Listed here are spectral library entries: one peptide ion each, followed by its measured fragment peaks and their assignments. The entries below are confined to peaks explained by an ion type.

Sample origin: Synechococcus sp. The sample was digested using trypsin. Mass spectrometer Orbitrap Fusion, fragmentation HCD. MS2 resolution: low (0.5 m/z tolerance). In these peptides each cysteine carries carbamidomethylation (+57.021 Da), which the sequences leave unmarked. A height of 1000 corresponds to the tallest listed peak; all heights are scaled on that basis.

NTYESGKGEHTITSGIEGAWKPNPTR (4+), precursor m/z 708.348
136.2|295 imm Y
159.1|239 imm W
175.1|76 y1
187.2|71 y3²⁺
188.1|235 a2
198.1|56 b2-H2O
216.1|136 b2
373.3|91 y3
487.3|65 y4
514.1|164 y9²⁺
578.5|96 y10²⁺
584.4|1000 y5
585.4|289 y5 M+1
635.2|53 b6-NH3
663.6|95 y12²⁺
712.5|177 y6
713.4|84 y6 M+1
757.6|215 y14²⁺
775.4|175 y22³⁺
814.2|133 y15²⁺
818.2|120 y23³⁺
864.7|50 y16²⁺
872.6|134 y24³⁺
898.5|147 y7
899.5|78 y7 M+1
1026.6|229 y9
1027.6|147 y9 M+1
1155.6|173 y10
1156.6|76 y10 M+1
Assignment confidence: 0.99